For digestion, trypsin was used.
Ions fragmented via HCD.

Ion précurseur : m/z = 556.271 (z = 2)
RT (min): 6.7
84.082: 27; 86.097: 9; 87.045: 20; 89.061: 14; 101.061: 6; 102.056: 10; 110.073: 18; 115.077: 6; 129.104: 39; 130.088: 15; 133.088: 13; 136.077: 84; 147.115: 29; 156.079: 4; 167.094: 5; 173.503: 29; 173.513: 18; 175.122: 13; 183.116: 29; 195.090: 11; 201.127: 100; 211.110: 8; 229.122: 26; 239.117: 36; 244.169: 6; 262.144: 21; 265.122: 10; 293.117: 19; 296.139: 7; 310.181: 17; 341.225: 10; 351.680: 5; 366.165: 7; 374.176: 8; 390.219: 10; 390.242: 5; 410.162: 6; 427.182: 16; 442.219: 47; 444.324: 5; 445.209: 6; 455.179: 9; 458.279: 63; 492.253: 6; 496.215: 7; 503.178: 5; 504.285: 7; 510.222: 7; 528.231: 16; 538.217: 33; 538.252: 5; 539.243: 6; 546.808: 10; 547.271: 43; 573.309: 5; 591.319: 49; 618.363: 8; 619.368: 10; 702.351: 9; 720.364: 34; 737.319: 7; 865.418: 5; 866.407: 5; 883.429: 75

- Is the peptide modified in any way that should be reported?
  No reportable modification.

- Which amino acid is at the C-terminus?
  K, lysine.

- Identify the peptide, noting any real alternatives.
  EVYESNKDK (99%)

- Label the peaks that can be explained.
  immonium K-NH3 (84.082), a1 (102.056), y1-H2O (129.104), y1-NH3 (130.088), immonium Y (136.077), y1 (147.115), a2 (201.127), b2-H2O (211.110), b2 (229.122), y2 (262.144), internal YE-CO (265.122), internal YE (293.117), y6-H2O(2+) (351.680), b3-H2O (374.176), y3 (390.242), y7(2+) (442.219), internal SNKD (445.209), y4 (504.285), prec-H2O(2+) (547.271), y5-H2O (573.309), y5 (591.319), y6-H2O (702.351), y6 (720.364), y7-H2O (865.418), y7-NH3 (866.407), y7 (883.429)

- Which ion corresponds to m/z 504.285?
  m/z 504.285 represents y4, namely the last 4 residues (NKDK), charge 1+.

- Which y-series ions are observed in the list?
  y1, y2, y3, y4, y5, y6 and y7.